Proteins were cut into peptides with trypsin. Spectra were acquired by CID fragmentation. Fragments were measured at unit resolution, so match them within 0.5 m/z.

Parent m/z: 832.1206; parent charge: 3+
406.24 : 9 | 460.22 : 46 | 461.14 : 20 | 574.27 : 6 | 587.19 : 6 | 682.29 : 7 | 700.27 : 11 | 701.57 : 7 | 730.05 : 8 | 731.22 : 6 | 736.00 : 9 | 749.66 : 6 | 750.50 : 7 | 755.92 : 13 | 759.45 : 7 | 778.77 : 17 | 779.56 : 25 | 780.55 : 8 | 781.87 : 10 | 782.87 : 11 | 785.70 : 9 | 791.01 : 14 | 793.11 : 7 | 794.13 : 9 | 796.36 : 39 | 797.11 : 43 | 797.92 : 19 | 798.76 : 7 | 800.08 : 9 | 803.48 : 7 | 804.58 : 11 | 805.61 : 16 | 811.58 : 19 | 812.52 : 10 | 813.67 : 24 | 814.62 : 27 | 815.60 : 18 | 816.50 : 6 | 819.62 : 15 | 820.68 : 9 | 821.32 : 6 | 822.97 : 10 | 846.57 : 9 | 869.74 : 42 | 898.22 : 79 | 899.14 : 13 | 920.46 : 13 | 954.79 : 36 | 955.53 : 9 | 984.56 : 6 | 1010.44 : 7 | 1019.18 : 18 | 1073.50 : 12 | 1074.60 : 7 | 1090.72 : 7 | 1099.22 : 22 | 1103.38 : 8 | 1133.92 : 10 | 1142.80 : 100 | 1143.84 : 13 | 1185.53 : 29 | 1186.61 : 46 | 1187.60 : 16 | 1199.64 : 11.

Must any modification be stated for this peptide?
Yes. Reportable: carbamidomethylation on C4.

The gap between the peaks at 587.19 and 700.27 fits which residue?
Peak-to-peak difference 113.08; matches leucine or isoleucine (L/I), residue mass 113.08.

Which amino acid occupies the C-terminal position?
Lysine, i.e. K.

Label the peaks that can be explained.
ion	m/z
y7	811.58
y7++	406.24
y9	1073.50
y10	1186.61
y13++	736.00
y15++	821.32
y16++	869.74
y17++	898.22
y18++	954.79
y19++	1019.18
y20++	1099.22
y21++	1142.80
y22++	1199.64
y22+++	800.08
b5	587.19
b6	700.27
b6-H2O	682.29
y7 13C	812.52
y9 13C	1074.60
y10 13C	1187.60

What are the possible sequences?
PLSC(cam)ELGPGILGNIFDGIQRPLK - very high, 99%

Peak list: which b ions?
b5 and b6.